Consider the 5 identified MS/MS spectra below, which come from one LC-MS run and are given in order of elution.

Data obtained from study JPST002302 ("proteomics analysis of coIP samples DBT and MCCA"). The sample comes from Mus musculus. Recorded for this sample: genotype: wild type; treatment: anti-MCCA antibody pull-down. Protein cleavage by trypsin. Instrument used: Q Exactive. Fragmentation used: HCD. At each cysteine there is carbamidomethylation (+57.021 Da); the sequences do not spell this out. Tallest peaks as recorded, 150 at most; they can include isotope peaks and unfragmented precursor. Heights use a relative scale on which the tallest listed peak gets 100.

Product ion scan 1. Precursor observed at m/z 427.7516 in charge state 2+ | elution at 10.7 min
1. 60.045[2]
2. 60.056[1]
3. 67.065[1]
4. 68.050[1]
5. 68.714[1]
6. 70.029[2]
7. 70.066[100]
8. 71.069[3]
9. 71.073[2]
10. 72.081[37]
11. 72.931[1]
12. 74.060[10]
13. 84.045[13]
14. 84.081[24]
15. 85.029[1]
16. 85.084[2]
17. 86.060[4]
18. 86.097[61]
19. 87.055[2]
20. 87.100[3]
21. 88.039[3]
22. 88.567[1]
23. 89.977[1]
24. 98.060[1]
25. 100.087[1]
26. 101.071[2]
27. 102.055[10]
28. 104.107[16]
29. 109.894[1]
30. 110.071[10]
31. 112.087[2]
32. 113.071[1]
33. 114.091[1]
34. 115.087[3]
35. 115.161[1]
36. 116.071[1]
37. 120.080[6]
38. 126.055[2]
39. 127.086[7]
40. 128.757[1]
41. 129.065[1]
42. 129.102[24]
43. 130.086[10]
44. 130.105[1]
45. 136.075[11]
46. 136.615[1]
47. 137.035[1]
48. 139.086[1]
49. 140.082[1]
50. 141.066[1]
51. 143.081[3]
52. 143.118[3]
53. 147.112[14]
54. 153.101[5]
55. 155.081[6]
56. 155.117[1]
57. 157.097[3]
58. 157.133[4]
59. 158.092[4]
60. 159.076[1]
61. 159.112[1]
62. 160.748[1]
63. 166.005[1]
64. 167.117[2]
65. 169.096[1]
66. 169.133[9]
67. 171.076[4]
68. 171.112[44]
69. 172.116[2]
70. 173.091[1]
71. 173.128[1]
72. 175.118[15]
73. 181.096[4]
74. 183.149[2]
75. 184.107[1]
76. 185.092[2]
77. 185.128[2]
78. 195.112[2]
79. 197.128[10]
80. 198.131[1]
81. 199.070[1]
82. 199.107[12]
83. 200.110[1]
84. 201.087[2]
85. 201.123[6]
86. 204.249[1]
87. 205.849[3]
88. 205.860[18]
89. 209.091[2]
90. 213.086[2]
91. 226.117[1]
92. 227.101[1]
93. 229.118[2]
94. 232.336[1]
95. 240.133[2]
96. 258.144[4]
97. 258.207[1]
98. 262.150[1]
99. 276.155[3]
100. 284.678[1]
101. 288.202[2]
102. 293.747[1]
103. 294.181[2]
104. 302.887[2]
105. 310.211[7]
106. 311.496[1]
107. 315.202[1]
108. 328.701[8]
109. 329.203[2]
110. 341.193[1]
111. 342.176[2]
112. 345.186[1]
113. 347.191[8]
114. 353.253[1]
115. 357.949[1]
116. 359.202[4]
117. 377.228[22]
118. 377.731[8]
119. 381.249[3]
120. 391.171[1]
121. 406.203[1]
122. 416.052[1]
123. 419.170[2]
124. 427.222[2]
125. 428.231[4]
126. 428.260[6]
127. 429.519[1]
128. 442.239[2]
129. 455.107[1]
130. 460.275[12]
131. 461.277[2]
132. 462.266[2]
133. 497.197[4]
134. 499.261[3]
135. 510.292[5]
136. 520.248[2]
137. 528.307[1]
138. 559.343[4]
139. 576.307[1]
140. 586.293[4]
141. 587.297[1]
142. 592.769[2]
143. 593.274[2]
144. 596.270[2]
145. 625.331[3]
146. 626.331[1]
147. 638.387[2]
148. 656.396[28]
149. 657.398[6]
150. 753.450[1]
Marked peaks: 147.112 [y1] | 276.155 [y2] | 347.191 [y3] | 460.275 [y4] | 559.343 [y5] | 656.396 [y6] | 328.701 [y6²⁺] | 753.450 [y7] | 377.228 [y7²⁺] | 199.107 [b2] | 129.102 [y1-H2O] | 130.086 [y1-NH3] | 258.144 [y2-H2O] | 638.387 [y6-H2O] | 181.096 [b2-H2O] | 74.060 [a1] | 171.112 [a2] | 157.133 [int LA-CO] | 167.117 [int PP-CO] | 169.133 [int PV-CO] | 173.091 [int AE-CO] | 185.128 [int LA] | 195.112 [int PP] | 197.128 [int PV] | 201.087 [int AE] | 294.181 [int PPV] | 310.211 [int PVL] | 381.249 [int PVLA] | 510.292 [int PVLAE] | 70.066 [immonium P] | 72.081 [immonium V] | 84.045 [immonium E-H2O] | 84.081 [immonium K-NH3] | 86.097 [immonium L/I] | 102.055 [immonium E] | 71.069 [immonium P M+1] | 85.084 [immonium K-NH3 M+1] | 87.100 [immonium L/I M+1] | 130.105 [y1-H2O M+1] | 172.116 [a2 M+1] | 198.131 [int PV M+1] | 200.110 [b2 M+1] | 329.203 [y6²⁺ M+1] | 377.731 [y7²⁺ M+1] | 461.277 [y4 M+1] | 657.398 [y6 M+1]
Possible sequences:
* TPPVLAEK: 99%
Protein: Striated muscle-specific serine/threonine-protein kinase (Speg, Q62407)
Order not shown by the fragments: none

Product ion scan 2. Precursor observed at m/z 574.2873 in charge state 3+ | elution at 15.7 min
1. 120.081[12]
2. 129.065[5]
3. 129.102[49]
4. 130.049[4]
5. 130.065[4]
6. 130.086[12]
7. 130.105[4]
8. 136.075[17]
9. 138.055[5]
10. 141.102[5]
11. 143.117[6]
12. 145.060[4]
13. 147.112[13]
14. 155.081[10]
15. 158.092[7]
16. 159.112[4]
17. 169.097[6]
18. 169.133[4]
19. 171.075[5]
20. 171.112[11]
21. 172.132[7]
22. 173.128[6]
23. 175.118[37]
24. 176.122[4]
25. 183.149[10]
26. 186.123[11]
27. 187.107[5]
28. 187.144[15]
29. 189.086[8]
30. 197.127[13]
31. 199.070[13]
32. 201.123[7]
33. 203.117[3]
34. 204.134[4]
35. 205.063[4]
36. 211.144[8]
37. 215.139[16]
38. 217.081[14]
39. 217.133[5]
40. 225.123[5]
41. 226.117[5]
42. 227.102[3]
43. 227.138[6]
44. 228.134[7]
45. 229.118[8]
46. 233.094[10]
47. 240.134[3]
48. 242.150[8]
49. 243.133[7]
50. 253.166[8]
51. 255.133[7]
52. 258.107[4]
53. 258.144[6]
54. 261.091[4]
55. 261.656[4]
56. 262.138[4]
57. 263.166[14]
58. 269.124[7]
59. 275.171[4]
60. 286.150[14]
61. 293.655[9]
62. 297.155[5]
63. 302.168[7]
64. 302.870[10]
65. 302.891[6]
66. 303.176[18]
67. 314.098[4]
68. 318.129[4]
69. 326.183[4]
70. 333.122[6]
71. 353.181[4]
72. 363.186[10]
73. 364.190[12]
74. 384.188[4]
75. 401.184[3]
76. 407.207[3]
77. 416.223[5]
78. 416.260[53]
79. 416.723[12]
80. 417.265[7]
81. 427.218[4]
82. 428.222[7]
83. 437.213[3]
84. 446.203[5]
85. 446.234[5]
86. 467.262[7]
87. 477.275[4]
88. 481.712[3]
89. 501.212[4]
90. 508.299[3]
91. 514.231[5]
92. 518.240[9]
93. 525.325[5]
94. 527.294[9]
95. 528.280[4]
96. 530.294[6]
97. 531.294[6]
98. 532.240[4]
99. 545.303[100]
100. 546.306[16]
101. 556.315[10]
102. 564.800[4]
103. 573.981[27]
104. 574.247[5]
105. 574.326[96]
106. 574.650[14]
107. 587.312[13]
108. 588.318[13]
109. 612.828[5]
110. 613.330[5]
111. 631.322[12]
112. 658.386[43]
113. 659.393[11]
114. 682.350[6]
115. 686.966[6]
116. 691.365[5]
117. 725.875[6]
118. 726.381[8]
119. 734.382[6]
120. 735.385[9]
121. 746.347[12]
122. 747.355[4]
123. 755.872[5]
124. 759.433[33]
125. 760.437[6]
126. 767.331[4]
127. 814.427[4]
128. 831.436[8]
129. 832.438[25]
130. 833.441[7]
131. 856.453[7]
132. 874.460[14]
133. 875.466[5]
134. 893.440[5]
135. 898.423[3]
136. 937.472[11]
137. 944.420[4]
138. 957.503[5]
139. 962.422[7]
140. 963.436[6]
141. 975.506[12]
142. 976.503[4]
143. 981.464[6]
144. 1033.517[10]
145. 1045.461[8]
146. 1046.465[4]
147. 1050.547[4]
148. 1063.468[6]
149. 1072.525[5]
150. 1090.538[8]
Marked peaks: 175.118 [y1] | 303.176 [y2] | 416.260 [y3] | 545.303 [y4] | 658.386 [y5] | 759.433 [y6] | 874.460 [y7] | 975.506 [y8] | 1090.538 [y9] | 186.123 [b2] | 518.240 [b5] | 631.322 [b6] | 746.347 [b7] | 962.422 [b9] | 481.712 [b9²⁺] | 1063.468 [b10] | 532.240 [b10²⁺] | 158.092 [y1-NH3] | 286.150 [y2-NH3] | 527.294 [y4-H2O] | 528.280 [y4-NH3] | 856.453 [y7-H2O] | 957.503 [y8-H2O] | 1072.525 [y9-H2O] | 169.097 [b2-NH3] | 226.117 [b3-NH3] | 326.183 [b4-CH4SO] | 501.212 [b5-NH3] | 682.350 [b7-CH4SO] | 898.423 [b9-CH4SO] | 1045.461 [b10-H2O] | 187.144 [int TL-CO] | 189.086 [int DT-CO] | 197.127 [int TL-H2O] | 199.070 [int DT-H2O] | 201.123 [int ID-CO] | 205.063 [int GM(ox)] | 215.139 [int TL] | 217.081 [int DT] | 225.123 [int LE-H2O] | 229.118 [int ID] | 242.150 [int QI] | 243.133 [int LE] | 318.129 [int TDT] | 333.122 [int GM(ox)Q] | 446.203 [int GM(ox)QI] | 176.122 [y1 M+1] | 417.265 [y3 M+1] | 546.306 [y4 M+1] | 659.393 [y5 M+1] | 747.355 [b7 M+1] | 760.437 [y6 M+1] | 875.466 [y7 M+1] | 976.503 [y8 M+1] | 1046.465 [b10-H2O M+1]
Possible sequences:
* GKGM(ox)QIDTDTLEIQR: 98%
Protein: Nebulette (Nebl, B7ZCI2)
Order not shown by the fragments: G1-K2, G3-Q5
Probable co-eluting peptide: LGGSPFGPAGTGK (2+, m/z 573.30): 147.112 [y1] | 171.112 [b2] | 204.134 [y2] | 228.134 [b3] | 530.294 [y6] | 587.312 [y7] | 734.382 [y8] | 831.436 [y9]

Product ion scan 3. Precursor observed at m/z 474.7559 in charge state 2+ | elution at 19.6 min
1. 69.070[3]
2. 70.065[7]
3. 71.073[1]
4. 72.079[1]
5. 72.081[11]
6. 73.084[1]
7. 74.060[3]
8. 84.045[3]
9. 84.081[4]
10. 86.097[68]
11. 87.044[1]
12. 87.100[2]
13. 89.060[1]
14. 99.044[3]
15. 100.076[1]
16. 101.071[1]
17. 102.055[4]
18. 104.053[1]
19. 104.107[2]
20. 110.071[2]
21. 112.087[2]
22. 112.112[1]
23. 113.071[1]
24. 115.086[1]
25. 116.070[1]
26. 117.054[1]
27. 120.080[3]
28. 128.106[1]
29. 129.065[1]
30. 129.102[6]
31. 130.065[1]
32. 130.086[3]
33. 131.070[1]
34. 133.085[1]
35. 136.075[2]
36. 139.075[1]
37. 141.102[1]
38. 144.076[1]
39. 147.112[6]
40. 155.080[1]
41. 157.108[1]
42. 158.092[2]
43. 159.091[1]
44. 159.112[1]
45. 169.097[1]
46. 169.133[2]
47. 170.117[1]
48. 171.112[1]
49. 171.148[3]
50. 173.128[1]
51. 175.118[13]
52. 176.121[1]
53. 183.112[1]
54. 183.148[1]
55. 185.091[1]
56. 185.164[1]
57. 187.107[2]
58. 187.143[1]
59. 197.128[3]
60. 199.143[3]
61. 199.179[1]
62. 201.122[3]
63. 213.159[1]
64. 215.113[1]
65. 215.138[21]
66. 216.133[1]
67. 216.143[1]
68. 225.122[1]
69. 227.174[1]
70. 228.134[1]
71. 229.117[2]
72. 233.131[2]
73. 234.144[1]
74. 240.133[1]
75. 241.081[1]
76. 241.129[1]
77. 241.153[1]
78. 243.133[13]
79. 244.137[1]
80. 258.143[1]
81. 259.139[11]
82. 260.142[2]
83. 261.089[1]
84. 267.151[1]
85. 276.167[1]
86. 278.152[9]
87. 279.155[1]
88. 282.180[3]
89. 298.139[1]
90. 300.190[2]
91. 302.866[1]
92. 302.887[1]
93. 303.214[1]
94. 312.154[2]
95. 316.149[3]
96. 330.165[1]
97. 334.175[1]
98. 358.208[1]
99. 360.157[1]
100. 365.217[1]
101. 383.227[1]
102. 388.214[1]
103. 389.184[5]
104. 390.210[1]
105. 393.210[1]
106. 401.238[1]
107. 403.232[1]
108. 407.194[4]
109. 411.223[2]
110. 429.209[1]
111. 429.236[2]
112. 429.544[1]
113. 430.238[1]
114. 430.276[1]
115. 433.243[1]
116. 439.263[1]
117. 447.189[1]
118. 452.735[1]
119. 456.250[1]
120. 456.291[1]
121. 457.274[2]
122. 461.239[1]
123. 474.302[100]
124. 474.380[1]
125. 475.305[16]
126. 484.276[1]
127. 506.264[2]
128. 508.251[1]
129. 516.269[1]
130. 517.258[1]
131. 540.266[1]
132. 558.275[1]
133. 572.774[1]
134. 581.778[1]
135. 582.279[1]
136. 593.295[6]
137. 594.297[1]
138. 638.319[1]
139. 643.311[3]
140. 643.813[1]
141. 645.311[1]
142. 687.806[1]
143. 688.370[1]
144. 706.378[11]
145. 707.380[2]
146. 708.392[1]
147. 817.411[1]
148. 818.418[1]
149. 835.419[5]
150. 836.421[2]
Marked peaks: 147.112 [y1] | 278.152 [y2] | 407.194 [y3] | 506.264 [y4] | 593.295 [y5] | 706.378 [y6] | 835.419 [y7] | 243.133 [b2] | 129.102 [y1-H2O] | 130.086 [y1-NH3] | 260.142 [y2-H2O] | 389.184 [y3-H2O] | 688.370 [y6-H2O] | 817.411 [y7-H2O] | 225.122 [b2-H2O] | 215.138 [a2] | 159.112 [int SV-CO] | 169.097 [int SV-H2O] | 173.128 [int LS-CO] | 183.112 [int LS-H2O] | 187.107 [int SV] | 201.122 [int LS] | 229.117 [int VE] | 261.089 [int EM] | 282.180 [int LSV-H2O] | 298.139 [int SVE-H2O] | 300.190 [int LSV] | 312.154 [int ELS-H2O] | 316.149 [int SVE] | 330.165 [int ELS] | 360.157 [int VEM] | 447.189 [int SVEM] | 72.081 [immonium V] | 84.045 [immonium E-H2O] | 84.081 [immonium K-NH3] | 86.097 [immonium L/I] | 102.055 [immonium E] | 104.053 [immonium M] | 73.084 [immonium V M+1] | 87.100 [immonium L/I M+1] | 216.143 [a2 M+1] | 244.137 [b2 M+1] | 279.155 [y2 M+1] | 594.297 [y5 M+1] | 707.380 [y6 M+1] | 818.418 [y7-H2O M+1] | 836.421 [y7 M+1]
Possible sequences:
* IELSVEMK: 99%
Protein: Titin (Ttn, A2ASS6)
Order not shown by the fragments: none

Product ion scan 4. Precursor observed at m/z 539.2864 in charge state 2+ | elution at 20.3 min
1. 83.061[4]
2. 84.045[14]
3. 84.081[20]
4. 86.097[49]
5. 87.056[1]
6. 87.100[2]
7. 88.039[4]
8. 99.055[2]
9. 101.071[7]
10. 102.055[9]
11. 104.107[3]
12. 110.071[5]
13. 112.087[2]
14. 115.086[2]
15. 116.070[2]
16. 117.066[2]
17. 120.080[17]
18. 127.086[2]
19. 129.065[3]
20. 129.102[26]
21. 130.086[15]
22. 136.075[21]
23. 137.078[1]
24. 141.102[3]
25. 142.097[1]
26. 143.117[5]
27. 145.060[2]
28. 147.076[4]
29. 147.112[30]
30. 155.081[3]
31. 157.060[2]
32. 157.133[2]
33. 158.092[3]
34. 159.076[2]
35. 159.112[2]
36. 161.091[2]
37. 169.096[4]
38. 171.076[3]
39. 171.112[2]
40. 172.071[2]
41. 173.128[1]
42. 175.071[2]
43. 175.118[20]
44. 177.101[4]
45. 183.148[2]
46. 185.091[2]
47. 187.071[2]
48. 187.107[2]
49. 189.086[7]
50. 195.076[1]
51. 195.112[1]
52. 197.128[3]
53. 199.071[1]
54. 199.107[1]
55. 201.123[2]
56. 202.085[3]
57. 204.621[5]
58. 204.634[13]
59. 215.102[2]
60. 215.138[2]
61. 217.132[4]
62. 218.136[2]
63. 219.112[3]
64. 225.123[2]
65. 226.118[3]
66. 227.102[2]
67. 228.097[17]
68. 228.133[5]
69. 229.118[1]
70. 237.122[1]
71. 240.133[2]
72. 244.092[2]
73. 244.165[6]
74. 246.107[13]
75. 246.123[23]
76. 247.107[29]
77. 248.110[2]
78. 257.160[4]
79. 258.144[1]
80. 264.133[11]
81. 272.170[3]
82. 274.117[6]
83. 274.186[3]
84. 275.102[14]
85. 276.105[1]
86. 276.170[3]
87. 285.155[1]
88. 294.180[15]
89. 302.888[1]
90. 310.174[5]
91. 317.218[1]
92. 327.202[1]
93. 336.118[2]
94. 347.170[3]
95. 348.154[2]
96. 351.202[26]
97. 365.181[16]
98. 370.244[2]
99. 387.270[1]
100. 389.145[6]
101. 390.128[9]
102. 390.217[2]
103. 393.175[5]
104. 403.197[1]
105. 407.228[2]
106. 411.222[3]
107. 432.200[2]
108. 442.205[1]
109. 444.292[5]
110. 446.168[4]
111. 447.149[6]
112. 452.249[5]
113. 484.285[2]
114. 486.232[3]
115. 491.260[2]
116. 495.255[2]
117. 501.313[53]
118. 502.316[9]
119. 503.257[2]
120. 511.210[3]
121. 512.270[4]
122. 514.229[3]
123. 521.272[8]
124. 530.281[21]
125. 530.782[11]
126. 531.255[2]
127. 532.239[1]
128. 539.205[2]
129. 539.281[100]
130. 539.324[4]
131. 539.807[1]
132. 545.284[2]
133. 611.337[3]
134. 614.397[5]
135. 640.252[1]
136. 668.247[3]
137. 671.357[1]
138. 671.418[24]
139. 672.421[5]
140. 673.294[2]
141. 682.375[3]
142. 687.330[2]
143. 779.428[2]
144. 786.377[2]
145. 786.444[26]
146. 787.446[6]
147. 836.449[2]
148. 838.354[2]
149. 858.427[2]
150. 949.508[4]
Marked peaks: 175.118 [y1] | 274.186 [y2] | 387.270 [y3] | 444.292 [y4] | 501.313 [y5] | 614.397 [y6] | 671.418 [y7] | 786.444 [y8] | 949.508 [y9] | 158.092 [y1-NH3] | 257.160 [y2-NH3] | 370.244 [y3-NH3] | 484.285 [y5-NH3] | 274.117 [b2-H2O] | 275.102 [b2-NH3] | 389.145 [b3-H2O] | 390.128 [b3-NH3] | 446.168 [b4-H2O] | 447.149 [b4-NH3] | 673.294 [b7-H2O] | 786.377 [b8-H2O] | 101.071 [a1] | 264.133 [a2] | 530.281 [precursor-H2O²⁺] | 228.133 [int GIG] | 285.155 [int GIGG] | 327.202 [int GGLV] | 336.118 [int YDG] | 84.045 [immonium Q-NH3] | 86.097 [immonium L/I] | 88.039 [immonium D] | 112.087 [immonium R-NH3] | 136.075 [immonium Y] | 87.100 [immonium L/I M+1] | 137.078 [immonium Y M+1] | 276.105 [b2-NH3 M+1] | 502.316 [y5 M+1] | 530.782 [precursor-H2O²⁺ M+1] | 672.421 [y7 M+1] | 787.446 [y8 M+1]
Possible sequences:
* QYDGIGGLVR: 99%
Protein: Ryanodine receptor 2 (Ryr2, E9Q401)
Order not shown by the fragments: none

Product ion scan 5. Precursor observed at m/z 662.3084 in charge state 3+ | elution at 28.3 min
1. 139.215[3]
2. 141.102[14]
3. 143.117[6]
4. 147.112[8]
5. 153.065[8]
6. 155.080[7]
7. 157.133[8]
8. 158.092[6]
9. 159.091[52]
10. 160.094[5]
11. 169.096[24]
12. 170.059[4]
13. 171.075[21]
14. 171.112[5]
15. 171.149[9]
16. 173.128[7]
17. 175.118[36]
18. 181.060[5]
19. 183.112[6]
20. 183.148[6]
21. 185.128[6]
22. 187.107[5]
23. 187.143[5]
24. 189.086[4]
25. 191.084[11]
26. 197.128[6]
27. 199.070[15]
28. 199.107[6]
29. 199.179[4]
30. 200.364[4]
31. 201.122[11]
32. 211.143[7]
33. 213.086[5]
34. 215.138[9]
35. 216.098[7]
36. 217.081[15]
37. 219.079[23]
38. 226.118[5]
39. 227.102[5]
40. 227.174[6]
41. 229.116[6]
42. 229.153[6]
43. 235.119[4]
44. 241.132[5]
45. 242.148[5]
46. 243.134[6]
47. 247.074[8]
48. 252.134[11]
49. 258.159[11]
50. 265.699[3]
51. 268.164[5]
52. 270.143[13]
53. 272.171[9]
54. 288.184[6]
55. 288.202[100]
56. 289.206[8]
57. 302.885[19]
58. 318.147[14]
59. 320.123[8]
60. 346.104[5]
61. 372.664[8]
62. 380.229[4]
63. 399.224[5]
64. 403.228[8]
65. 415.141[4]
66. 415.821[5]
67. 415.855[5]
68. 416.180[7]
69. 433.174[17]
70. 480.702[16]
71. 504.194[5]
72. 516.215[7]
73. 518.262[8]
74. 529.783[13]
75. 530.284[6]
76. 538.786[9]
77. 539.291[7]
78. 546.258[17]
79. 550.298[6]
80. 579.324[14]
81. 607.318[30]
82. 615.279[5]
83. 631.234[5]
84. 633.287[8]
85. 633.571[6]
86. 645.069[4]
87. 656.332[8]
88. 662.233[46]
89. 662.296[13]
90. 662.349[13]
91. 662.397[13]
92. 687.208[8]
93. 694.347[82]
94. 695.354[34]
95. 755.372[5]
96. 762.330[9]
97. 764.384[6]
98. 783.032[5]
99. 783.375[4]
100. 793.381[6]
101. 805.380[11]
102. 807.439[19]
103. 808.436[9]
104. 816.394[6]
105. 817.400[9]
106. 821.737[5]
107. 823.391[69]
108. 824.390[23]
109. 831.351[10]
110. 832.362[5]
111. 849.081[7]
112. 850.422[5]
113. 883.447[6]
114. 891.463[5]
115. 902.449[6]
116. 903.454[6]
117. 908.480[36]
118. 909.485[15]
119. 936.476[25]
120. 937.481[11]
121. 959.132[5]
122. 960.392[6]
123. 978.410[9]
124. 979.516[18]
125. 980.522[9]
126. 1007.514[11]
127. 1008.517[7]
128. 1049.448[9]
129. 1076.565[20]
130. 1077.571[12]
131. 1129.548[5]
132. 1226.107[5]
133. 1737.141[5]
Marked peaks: 175.118 [y1] | 288.202 [y2] | 403.228 [y3] | 550.298 [y4] | 607.318 [y5] | 694.347 [y6] | 823.391 [y7] | 936.476 [y8] | 1007.514 [y9] | 219.079 [b2] | 318.147 [b3] | 433.174 [b4] | 546.258 [b5] | 633.287 [b6] | 762.330 [b7] | 978.410 [b9] | 1049.448 [b10] | 158.092 [y1-NH3] | 805.380 [y7-H2O] | 155.080 [b2-CH4SO] | 615.279 [b6-H2O] | 831.351 [b8-H2O] | 960.392 [b9-H2O] | 191.084 [a2] | 518.262 [a5] | 143.117 [int AV-CO] | 157.133 [int AI-CO] | 171.112 [int AV] | 173.128 [int IS-CO] | 183.112 [int IS-H2O] | 185.128 [int AI] | 189.086 [int SE-CO] | 199.070 [int SE-H2O] | 201.122 [int IS] | 215.138 [int IE-CO] | 217.081 [int SE] | 229.116 [int DI] | 243.134 [int IE] | 320.123 [int GFD] | 399.224 [int AVDI] | 289.206 [y2 M+1] | 695.354 [y6 M+1] | 824.390 [y7 M+1] | 937.481 [y8 M+1] | 1008.517 [y9 M+1]
Possible sequences:
* M(ox)AVDISESEAIESGFDIR: 99%
Protein: Titin (Ttn, A2ASS6)
Order not shown by the fragments: M1-A2, S8-E9